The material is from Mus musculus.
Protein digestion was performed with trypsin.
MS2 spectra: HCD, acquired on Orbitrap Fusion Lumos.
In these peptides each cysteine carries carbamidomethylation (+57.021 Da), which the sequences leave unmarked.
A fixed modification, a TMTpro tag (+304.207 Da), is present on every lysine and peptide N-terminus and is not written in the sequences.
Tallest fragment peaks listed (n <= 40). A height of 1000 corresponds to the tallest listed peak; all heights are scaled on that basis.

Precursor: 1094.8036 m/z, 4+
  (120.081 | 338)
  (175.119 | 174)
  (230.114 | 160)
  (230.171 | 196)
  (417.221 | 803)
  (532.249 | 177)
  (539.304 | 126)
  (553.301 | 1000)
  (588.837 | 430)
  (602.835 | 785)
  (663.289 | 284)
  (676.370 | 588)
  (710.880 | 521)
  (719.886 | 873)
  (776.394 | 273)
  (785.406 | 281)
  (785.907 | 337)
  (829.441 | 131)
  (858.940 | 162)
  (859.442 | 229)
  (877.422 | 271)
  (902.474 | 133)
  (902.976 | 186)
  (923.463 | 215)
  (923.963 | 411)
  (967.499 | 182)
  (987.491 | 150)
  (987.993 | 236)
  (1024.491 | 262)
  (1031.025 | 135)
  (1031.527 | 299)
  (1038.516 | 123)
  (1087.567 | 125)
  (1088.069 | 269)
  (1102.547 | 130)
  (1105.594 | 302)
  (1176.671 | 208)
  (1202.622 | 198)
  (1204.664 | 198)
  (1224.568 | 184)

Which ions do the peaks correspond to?
175.119 [y1 +R]; 417.221 [y3 +QN]; 532.249 [y4 +D]; 663.289 [y5 +M]; 877.422 [y7 +TI]; 1024.491 [y8 +F]; 1224.568 [y10 +EA]; 902.474 [y12^2+ +FK]; 1031.025 [y14^2+ +QE]; 1087.567 [y15^2+ +I]; 1105.594 [b8]; 553.301 [b8^2+]; 1204.664 [b9 +V]; 602.835 [b9^2+]; 676.370 [b10^2+ +F]; 719.886 [b11^2+ +S]; 785.406 [b12^2+ +M]; 858.940 [b13^2+ +F]; 923.463 [b14^2+ +E]; 987.491 [b15^2+ +Q]; 710.880 [b11-H2O^2+]; 776.394 [b12-H2O^2+]; 1176.671 [a9]; 230.114 [int QT]; 120.081 [imm. F]; 785.907 [b12^2+ 13C]; 859.442 [b13^2+ 13C]; 902.976 [y12^2+ 13C]; 923.963 [b14^2+ 13C]; 987.993 [b15^2+ 13C]; 1031.527 [y14^2+ 13C]; 1088.069 [y15^2+ 13C]

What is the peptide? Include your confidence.
RIEGGSSNVFSMFEQTQIQEFKEAFTIMDQNR
Confidence: 99%
Also possible: none found

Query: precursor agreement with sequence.
Theory gives m/z 1094.8038; the error is then -0.2 ppm.

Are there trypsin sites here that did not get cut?
2 in total, after R1 and K22.